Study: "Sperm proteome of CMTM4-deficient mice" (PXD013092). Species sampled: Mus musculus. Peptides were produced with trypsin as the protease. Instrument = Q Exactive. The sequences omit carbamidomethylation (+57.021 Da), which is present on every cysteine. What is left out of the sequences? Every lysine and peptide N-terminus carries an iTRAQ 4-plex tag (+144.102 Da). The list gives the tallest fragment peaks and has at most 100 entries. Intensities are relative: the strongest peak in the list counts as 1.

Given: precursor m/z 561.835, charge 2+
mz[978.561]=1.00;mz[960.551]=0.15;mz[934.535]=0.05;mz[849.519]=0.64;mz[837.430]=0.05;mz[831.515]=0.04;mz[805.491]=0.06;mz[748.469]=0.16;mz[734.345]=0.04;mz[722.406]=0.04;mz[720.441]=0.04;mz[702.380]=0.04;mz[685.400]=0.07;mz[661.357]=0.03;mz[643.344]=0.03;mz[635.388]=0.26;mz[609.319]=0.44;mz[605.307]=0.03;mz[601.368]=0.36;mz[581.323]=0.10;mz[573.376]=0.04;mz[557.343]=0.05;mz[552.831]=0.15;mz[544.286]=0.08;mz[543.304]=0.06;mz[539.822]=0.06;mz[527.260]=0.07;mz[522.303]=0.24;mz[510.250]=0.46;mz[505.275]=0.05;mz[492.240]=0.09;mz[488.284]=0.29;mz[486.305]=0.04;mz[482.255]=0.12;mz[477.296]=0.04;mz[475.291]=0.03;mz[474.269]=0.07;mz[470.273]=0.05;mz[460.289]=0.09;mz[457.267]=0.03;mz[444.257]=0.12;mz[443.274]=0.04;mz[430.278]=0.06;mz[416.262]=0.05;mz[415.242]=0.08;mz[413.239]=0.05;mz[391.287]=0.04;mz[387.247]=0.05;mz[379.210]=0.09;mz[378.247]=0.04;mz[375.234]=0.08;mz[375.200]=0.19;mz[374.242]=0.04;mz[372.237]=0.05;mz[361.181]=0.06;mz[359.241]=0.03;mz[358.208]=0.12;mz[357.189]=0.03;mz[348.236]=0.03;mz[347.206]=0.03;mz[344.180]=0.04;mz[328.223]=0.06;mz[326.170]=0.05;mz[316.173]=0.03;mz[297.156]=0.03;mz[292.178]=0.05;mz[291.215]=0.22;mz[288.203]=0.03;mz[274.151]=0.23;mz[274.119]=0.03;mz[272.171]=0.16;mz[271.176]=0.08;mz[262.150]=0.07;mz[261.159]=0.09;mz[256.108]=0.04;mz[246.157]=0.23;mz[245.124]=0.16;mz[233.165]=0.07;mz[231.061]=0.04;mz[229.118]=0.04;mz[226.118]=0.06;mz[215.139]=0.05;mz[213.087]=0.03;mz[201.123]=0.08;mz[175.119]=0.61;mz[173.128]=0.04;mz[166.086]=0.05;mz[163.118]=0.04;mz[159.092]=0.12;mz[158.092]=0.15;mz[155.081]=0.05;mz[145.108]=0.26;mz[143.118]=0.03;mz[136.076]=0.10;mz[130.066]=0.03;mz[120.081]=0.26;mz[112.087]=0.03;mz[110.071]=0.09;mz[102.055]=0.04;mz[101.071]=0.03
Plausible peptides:
* ETLLFLSR, 99%
Mods: only the fixed ones | Elemental formula: C49[13C]3H87N12[15N]O14 | Share of listed intensity explained: 49% | Cleavages seen: 7 of 7 | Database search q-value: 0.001 | Taxon: Mus musculus
Marked peaks: 102.055 is Imm-E; 112.087 is Imm-R-NH3; 120.081 is Imm-F; 145.108 is whole tag; 158.092 is y1-NH3; 173.128 is internal LS-CO; 175.119 is y1; 201.123 is internal LS; 215.139 is internal TL; 233.165 is internal LF-CO; 245.124 is y2-NH3; 246.157 is a1; 261.159 is internal LF; 262.150 is y2; 274.151 is b1; 328.223 is internal TLL; 347.206 is a2; 357.189 is b2-H2O; 358.208 is y3-NH3; 374.242 is internal LLF; 375.200 is b2; 375.234 is y3; 416.262 is y7-H2O²⁺; 460.289 is a3; 470.273 is b3-H2O; 475.291 is internal TLLF; 488.284 is b3; 505.275 is y4-NH3; 522.303 is y4; 552.831 is parent-H2O²⁺; 573.376 is a4; 601.368 is b4; 635.388 is y5; 748.469 is y6; 831.515 is y7-H2O; 849.519 is y7